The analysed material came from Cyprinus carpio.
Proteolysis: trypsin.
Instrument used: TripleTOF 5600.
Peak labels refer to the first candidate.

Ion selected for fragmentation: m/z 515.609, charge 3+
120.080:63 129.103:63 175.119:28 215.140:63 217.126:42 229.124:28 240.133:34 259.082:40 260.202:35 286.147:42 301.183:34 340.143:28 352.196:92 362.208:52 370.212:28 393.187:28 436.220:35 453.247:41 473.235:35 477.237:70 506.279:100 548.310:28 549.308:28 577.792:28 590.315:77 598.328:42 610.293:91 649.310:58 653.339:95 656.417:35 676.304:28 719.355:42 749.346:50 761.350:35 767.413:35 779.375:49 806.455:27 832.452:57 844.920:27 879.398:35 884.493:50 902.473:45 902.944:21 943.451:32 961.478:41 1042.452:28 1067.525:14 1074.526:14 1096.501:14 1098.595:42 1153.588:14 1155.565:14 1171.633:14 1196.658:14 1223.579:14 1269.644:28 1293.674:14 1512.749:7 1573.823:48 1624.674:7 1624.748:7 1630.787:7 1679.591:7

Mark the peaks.
mz,ion
362.208,y3 +SQK
477.237,y4 +D
590.315,y5 +L
719.355,y6 +E
832.452,y7 +I
961.478,y8 +E
370.212,b3 +QIQ
129.103,y1-18
352.196,b3-18
453.247,b4-18

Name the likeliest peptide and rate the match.
QIQTLEIELDSQK
Posterior probability: 99%
Competing matches: none close

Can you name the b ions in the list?
b3.

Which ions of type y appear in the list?
y3, y4, y5, y6, y7 and y8.